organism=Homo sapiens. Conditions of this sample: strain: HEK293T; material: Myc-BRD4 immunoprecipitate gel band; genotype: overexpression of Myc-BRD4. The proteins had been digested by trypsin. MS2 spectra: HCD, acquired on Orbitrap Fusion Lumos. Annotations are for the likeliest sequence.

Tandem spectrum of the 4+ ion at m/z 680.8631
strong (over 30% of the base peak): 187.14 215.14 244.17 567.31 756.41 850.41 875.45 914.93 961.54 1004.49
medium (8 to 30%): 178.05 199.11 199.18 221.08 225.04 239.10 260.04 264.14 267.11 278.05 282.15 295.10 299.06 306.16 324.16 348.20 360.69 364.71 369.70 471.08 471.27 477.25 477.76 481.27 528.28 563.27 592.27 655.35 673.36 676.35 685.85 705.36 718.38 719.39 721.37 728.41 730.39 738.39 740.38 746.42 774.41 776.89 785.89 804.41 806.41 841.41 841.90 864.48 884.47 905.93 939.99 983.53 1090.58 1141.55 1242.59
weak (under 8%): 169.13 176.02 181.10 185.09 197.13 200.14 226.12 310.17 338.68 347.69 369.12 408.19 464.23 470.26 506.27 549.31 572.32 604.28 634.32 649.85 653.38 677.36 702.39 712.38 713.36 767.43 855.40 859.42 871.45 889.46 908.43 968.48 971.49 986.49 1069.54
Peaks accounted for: none
Best hit: unassigned